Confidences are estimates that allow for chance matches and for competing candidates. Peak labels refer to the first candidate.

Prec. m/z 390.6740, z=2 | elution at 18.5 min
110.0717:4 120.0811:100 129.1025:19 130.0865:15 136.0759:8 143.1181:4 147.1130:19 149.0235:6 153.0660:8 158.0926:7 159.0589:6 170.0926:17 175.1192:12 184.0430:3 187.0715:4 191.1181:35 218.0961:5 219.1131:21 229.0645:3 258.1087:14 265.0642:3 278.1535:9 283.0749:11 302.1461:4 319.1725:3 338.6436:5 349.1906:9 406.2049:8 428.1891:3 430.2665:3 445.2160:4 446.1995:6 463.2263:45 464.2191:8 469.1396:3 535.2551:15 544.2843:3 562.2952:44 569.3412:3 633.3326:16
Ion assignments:
147.1130	y1 +K
278.1535	y2 +M
349.1906	y3 +A
464.2191	y4 +D
535.2551	y5 +A
129.1025	y1-H2O
130.0865	y1-NH3
229.0645	b2-NH3
218.0961	a2
Match: NMADAMK
Certainty: confident
PTMs: none; Calculated mass: 779.3306 Da; Error: +3.6 ppm; Explained intensity: 20%; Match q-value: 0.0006; Taxon: Mus musculus; Measured neutral mass: 779.333 Da
Probably co-isolated: FAVGSGSR [z=2] - y1 175.1192, b2 219.1131, y3 319.1725, y4 406.2049, y5 463.2263, y6 562.2952, y7 633.3326

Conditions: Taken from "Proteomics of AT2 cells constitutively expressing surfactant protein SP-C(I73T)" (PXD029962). The sample was taken from Mus musculus. The proteins were cleaved with trypsin. The measurements used Q Exactive HF as the mass spectrometer and HCD for fragmentation.